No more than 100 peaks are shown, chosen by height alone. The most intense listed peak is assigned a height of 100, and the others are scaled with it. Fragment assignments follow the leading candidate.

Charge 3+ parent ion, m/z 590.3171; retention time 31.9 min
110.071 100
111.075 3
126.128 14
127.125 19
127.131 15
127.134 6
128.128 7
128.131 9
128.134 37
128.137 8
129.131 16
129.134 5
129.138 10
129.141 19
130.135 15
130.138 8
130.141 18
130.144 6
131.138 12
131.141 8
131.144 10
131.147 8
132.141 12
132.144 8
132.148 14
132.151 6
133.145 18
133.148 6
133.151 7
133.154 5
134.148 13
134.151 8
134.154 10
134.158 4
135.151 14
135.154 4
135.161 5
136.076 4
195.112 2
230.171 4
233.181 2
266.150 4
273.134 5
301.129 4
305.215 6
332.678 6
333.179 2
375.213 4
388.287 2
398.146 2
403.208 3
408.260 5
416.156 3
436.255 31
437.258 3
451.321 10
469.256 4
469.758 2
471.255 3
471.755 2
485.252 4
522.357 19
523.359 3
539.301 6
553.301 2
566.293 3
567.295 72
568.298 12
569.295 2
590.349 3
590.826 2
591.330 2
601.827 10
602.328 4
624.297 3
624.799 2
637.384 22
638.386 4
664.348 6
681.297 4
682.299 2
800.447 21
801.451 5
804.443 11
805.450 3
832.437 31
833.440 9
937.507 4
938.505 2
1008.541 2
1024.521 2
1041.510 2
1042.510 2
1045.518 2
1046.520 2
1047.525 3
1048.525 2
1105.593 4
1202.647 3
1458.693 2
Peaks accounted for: 451.321: y1+, 522.357: y2+, 637.384: y3+, 800.447: y4+, 937.507: y5+, 469.256: y5++, 1008.541: y6+, 1105.593: y7+, 553.301: y7++, 1202.647: y8+, 601.827: y8++, 436.255: b1+, 567.295: b2+, 664.348: b3+, 832.437: b5+, 485.252: b6++, 624.297: b8++, 408.260: a1+, 539.301: a2+, 804.443: a5+, 195.112: internal PP, 266.150: internal PPA, 273.134: internal HY-CO, 301.129: internal HY, 403.208: internal PPAH, 416.156: internal HYD, 681.297: internal PPAHYD, 110.071: imm H, 136.076: imm Y, 305.215: whole tag, 126.128: reporter, 127.125: reporter, 127.131: reporter, 127.134: reporter, 128.128: reporter, 128.131: reporter, 128.134: reporter, 128.137: reporter, 129.131: reporter, 129.134: reporter, 129.138: reporter, 129.141: reporter, 130.135: reporter, 130.138: reporter, 130.141: reporter, 130.144: reporter, 131.138: reporter, 131.141: reporter, 131.144: reporter, 131.147: reporter, 132.141: reporter, 132.144: reporter, 132.148: reporter, 132.151: reporter, 133.145: reporter, 133.148: reporter, 133.151: reporter, 133.154: reporter, 134.148: reporter, 134.151: reporter, 134.154: reporter, 134.158: reporter, 135.151: reporter, 135.154: reporter, 135.161: reporter, 111.075: imm H 13C, 437.258: b1+ 13C, 469.758: y5++ 13C, 523.359: y2+ 13C, 568.298: b2+ 13C, 602.328: y8++ 13C, 624.799: b8++ 13C, 638.386: y3+ 13C, 682.299: internal PPAHYD 13C, 801.451: y4+ 13C, 805.450: a5+ 13C, 833.440: b5+ 13C, 938.505: y5+ 13C
Peptide candidates: {"[TMTpro]-MMPPAHYDAK[TMTpro]": "secure"}
Chemical formula: C67[13C]14H127N15[15N]4O20S2 | Mass error: -0.1 ppm | Matched intensity: 94% | Bonds covered: 9 of 9 | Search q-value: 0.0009 | Neutral mass: 1767.929 Da | Stretches of unproven order: none

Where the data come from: Species sampled: Homo sapiens. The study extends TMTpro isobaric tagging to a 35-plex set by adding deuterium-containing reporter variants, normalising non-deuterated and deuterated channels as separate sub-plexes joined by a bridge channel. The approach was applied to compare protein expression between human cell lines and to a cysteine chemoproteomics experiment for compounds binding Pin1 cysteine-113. Sample conditions: material: cells. Digest: trypsin. The peptide ions were fragmented by HCD.